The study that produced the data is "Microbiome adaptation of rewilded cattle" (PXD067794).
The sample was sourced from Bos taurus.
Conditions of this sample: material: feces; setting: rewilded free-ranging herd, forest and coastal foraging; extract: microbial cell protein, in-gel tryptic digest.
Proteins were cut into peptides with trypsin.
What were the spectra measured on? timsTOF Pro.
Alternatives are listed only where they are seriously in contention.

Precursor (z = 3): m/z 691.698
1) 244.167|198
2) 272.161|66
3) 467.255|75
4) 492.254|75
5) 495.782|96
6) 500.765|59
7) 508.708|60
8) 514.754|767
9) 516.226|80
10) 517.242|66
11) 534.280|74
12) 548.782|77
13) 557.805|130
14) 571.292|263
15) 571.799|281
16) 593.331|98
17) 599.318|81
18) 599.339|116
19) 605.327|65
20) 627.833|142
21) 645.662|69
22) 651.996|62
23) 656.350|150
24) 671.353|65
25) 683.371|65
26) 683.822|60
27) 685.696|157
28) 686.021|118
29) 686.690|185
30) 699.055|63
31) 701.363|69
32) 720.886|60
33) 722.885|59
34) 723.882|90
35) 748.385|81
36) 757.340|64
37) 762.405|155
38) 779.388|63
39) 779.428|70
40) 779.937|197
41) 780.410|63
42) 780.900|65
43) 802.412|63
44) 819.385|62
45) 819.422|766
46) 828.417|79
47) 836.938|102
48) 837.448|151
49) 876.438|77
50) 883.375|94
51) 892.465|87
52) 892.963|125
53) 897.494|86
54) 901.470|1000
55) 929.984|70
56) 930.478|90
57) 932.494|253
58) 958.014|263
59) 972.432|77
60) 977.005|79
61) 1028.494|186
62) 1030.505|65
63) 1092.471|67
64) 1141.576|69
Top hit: [Carbamidomethyl]-TIEDLRDQILGATIENSK - weak
Fragment annotation: y7 762.405; y8 819.422; y9 932.494; y13^2 722.885; y14^2 779.428; y15^2 836.938; y16^2 901.470; y17^2 958.014; b2 272.161; b4 516.226; b8 1028.494; b8^2 514.754; b9 1141.576; b9^2 571.292; b10^2 627.833; b11^2 656.350; y15-NH3^2 828.417; y16-H2O^2 892.465; y16-NH3^2 892.963; a2 244.167; precursor-H2O^3 685.696; precursor-NH3^3 686.021; b9^2 M+1 571.799